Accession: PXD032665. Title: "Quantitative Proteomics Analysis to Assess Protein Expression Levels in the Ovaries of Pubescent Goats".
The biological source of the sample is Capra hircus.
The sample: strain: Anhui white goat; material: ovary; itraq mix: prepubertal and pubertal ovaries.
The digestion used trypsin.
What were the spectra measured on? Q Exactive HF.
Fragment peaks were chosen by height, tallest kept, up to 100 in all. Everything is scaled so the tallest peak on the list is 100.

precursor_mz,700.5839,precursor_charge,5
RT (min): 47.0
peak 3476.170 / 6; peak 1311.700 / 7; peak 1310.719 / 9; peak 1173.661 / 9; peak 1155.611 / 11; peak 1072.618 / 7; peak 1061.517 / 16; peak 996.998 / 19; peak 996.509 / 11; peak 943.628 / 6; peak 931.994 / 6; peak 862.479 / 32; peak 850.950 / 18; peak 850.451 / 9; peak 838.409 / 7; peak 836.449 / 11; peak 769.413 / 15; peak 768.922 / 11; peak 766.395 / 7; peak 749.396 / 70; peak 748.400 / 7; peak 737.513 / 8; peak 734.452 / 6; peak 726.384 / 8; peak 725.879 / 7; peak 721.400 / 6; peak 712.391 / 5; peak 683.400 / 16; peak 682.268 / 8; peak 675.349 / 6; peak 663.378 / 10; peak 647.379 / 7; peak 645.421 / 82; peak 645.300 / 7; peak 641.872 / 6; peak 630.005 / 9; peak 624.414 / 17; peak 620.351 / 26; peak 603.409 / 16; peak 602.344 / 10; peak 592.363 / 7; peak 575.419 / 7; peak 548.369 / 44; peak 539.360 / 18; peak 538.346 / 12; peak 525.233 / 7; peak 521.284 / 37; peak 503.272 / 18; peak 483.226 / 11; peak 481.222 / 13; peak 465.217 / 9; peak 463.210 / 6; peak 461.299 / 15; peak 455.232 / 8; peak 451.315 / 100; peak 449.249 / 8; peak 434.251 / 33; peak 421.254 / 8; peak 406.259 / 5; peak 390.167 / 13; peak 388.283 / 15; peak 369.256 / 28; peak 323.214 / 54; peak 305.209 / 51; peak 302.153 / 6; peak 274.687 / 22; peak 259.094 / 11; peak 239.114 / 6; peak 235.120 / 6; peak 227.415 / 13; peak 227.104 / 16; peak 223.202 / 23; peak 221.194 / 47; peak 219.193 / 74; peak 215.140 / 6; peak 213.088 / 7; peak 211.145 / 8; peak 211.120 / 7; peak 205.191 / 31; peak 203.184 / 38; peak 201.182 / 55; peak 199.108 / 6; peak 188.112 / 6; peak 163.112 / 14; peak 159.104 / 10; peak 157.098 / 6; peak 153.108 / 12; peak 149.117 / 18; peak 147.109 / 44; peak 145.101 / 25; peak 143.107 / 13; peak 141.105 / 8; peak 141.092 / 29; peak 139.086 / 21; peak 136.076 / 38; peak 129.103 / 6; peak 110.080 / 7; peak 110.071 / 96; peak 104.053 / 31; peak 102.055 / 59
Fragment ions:
ion	m/z
y1	451.315
immonium H	110.071
y3	645.421
b4	749.396
immonium E	102.055
y3^2	323.214
tag ion	305.209
y2	548.369
immonium Y	136.076
b2	521.284
b1	434.251
b5	862.479
immonium M	104.053
b3	620.351
y2^2	274.687
y4^2	539.360
b2-H2O	503.272
b12^2 13C	850.950
y6^2	624.414
PE internal	227.104
GIK[iTRAQ8plex] internal	603.409
PEY internal	390.167
b11^2	768.922
EE internal	259.094
b14^2	996.509
b3-H2O	602.344
b12^2	850.451
b8	1173.661
b9	1310.719
PEYYE internal	682.268
LP internal	211.145
PLTH internal	449.249
TH-CO internal	211.120
b7	1072.618
a3	592.363
LT internal	215.140
TH internal	239.114
PE-CO internal	199.108
MGI internal	302.153
a4	721.400
MGIK[iTRAQ8plex] internal	734.452
a1	406.259
Candidates:
#1 [iTRAQ8plex]-ESVELPLTHPEYYEEMGIK[iTRAQ8plex]PPK[iTRAQ8plex]	0.99
Chemical formula: C139[13C]21H252N35[15N]3O46S | Protein: 26S proteasome regulatory subunit 4 (PSMC1, A0A452EY56) | Measured neutral mass: 3497.883 Da